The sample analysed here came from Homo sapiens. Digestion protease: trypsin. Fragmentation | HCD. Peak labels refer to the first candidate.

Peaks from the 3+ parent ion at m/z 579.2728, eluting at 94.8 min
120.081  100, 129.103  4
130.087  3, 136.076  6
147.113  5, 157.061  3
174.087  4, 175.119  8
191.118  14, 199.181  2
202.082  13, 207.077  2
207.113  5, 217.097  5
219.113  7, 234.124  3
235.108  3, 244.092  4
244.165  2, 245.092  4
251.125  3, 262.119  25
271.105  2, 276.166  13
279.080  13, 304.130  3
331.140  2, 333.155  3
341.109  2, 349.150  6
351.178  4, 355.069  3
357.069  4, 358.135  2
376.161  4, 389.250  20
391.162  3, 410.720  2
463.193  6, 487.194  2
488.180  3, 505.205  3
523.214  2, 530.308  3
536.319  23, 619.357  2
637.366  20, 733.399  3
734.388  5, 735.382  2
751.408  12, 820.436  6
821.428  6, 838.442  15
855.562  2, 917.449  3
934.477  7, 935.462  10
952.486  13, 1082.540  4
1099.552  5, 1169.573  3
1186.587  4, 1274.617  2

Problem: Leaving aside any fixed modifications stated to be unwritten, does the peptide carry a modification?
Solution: Yes, it bears carbamylation on the N-terminus.

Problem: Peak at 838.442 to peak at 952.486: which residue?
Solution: The match is asparagine (N): gap 114.044, residue mass 114.043.

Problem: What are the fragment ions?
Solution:
175.119 → y1
276.166 → y2
389.250 → y3
536.319 → y4
637.366 → y5
751.408 → y6
838.442 → y7
952.486 → y8
1099.552 → y9
1186.587 → y10
262.119 → b2
376.161 → b3
463.193 → b4
619.357 → y5-H2O
733.399 → y6-H2O
734.388 → y6-NH3
820.436 → y7-H2O
410.720 → y7-H2O^2+
934.477 → y8-H2O
935.462 → y8-NH3
234.124 → a2
174.087 → internal NS-CO
202.082 → internal NS
207.113 → internal SF-CO
217.097 → internal SF-H2O
235.108 → internal SF
331.140 → internal FNS-H2O
349.150 → internal FNS
120.081 → imm(F)

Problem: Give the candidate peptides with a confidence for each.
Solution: (carb)-AFNSSSFNSNTFLTR, 0.99

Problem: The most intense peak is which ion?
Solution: m/z: 120.081 | Ion: imm(F) | Description: the immonium ion of phenylalanine

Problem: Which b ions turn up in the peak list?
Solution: b2, b3 and b4.

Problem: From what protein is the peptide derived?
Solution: Ran GTPase-activating protein 1 (RANGAP1, P46060), residues 501 to 515.

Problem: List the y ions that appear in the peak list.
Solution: y1, y2, y3, y4, y5, y6, y7, y8, y9 and y10.